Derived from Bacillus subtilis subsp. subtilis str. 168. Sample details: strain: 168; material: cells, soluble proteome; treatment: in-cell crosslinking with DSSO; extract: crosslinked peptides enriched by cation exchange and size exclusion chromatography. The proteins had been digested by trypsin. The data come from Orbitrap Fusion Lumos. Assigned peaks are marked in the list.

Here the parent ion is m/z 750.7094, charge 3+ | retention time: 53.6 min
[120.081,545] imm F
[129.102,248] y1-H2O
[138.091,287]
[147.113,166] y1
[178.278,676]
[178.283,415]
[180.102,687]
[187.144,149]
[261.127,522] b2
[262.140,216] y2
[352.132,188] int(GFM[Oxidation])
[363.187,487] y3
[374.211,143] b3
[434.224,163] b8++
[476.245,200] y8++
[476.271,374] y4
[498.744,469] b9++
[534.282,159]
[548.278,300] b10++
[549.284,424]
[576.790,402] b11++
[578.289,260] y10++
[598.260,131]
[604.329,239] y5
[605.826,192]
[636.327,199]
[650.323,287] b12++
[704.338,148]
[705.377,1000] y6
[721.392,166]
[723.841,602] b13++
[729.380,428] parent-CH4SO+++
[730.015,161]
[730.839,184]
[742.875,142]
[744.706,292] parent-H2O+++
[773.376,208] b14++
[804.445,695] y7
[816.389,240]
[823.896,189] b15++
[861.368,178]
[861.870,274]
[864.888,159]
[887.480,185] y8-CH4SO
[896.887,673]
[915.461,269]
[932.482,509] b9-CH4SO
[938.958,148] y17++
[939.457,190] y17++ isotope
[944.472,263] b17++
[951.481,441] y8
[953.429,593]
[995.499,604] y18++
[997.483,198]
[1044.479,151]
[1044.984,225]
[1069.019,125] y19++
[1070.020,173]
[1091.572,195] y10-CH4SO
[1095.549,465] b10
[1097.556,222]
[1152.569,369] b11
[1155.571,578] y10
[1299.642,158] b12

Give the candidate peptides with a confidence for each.
IM[Oxidation]IAGHLDEVGFM[Oxidation]VTQITDK
Probability: 99%

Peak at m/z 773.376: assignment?
mz=773.376; ion=b14++; description=the first 14 residues (IMIAGHLDEVGFMV), charge 2+

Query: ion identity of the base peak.
Identity of m/z 705.377: y6 - the last 6 residues (TQITDK), charge 1+.